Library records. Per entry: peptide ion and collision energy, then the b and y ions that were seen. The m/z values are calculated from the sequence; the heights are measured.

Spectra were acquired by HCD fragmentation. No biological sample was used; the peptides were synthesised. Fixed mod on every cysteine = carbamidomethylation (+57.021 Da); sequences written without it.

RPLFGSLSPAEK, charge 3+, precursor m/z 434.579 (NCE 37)
147.113; I=23 (y1)
222.626; I=23 (y4++)
254.161; I=26 (b2)
266.142; I=3 (y5++)
276.155; I=38 (y2)
286.171; I=2 (b5++)
329.687; I=2 (b6++)
347.193; I=37 (y3)
367.245; I=84 (b3)
429.745; I=1 (b8++)
444.245; I=100 (y4)
514.314; I=21 (b4)
531.277; I=54 (y5)
571.335; I=42 (b5)
644.361; I=8 (y6)
658.367; I=55 (b6)
731.393; I=4 (y7)
771.451; I=9 (b7)
788.415; I=6 (y8)
858.483; I=1 (b8)

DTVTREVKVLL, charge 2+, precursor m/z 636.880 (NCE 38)
132.102; I=9 (y1)
217.082; I=31 (b2)
245.186; I=45 (y2)
316.150; I=4 (b3)
344.254; I=1 (y3)
351.674; I=2 (b6++)
417.198; I=4 (b4)
465.256; I=2 (b8++)
472.349; I=3 (y4)
514.790; I=58 (b9++)
571.332; I=11 (b10++)
573.299; I=17 (b5)
579.366; I=1 (y10++)
702.342; I=46 (b6)
801.410; I=65 (b7)
929.505; I=100 (b8)
957.609; I=5 (y8)
1028.573; I=14 (b9)
1056.678; I=2 (y9)
1141.658; I=1 (b10)

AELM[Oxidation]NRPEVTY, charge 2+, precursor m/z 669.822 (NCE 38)
182.081; I=100 (y1)
201.087; I=70 (b2)
283.129; I=69 (y2)
314.171; I=16 (b3)
366.179; I=2 (b6++)
461.206; I=7 (b4)
479.227; I=5 (b8++)
528.761; I=4 (b9++)
608.293; I=6 (y5)
731.350; I=15 (b6)
764.394; I=17 (y6)
878.437; I=35 (y7)
957.446; I=65 (b8)
1025.472; I=16 (y8)
1056.514; I=14 (b9)
1138.556; I=10 (y9)
1157.562; I=4 (b10)